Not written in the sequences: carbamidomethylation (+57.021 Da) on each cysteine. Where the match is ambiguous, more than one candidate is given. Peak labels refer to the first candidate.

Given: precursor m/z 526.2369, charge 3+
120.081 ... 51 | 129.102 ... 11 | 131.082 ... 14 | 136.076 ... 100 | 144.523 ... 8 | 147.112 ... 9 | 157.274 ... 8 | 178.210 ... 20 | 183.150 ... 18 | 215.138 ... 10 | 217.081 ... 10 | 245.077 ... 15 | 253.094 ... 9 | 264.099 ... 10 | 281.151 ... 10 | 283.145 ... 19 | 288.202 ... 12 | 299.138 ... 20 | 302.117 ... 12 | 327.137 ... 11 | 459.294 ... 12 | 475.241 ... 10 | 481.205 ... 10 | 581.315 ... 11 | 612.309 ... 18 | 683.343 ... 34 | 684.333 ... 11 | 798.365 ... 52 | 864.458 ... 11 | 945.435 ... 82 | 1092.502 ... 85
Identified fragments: 475.24 y3 +NWR, 683.34 y5 +AH, 798.37 y6 +D, 945.44 y7 +F, 1092.50 y8 +F, 131.08 a2, 299.14 int(YY-CO), 327.14 int(YY), 120.08 immonium F, 136.08 immonium Y
Peptide candidates:
- GTYYFFDAHNWR | 0.99
Monoisotopic mass: 1575.6895 Da
Cleavages seen: 5 of 11
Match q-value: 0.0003
Stretches of unproven order: G1-Y4, A8-H9, N10-R12

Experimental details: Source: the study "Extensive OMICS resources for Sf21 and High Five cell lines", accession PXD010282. The study's record names Spodoptera frugiperda and Trichoplusia ni. Proteins were cut into peptides with trypsin. The software merged each recognised isotope cluster into one peak at charge 1.